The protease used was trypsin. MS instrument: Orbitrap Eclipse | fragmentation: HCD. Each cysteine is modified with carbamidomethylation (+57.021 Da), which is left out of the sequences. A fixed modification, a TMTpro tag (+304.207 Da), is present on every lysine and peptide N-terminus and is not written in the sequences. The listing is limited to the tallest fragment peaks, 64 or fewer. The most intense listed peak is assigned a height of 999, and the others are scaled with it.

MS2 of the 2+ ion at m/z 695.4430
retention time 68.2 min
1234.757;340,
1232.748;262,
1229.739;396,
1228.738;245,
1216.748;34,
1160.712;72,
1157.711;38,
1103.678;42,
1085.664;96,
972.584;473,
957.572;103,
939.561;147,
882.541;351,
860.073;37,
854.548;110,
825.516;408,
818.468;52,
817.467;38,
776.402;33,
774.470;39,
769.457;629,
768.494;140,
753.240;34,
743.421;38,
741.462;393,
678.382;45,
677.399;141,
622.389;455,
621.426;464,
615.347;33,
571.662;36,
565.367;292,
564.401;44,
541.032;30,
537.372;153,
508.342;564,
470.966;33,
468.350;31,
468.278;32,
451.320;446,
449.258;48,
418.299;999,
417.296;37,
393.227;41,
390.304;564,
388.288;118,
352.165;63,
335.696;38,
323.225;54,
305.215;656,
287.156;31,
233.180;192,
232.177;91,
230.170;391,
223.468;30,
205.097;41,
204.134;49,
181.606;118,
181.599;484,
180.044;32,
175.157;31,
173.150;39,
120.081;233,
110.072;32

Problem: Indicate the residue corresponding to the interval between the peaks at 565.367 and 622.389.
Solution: The interval measures 57.022 and matches glycine (G), residue mass 57.021.

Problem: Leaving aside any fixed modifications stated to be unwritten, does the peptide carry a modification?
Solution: Nope.

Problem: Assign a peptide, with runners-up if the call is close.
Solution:
* LFGFLGK: 99%

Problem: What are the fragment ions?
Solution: b1 (418.299); cleaved tag (305.215); b4 (769.457); a1 (390.304); y2 (508.342); y6 (972.584); y3 (621.426); b3 (622.389); y1 (451.320); y5 (825.516); a4 (741.462); b5 (882.541); b2 (565.367); imm. F (120.081); a2 (537.372); b6 (939.561); y4 (768.494); a5 (854.548); internal-FGF (352.165); internal-FG (205.097)

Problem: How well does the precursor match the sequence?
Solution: Theoretical m/z 695.4411; mass error +2.7 ppm.

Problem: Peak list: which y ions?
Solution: y1, y2, y3, y4, y5 and y6.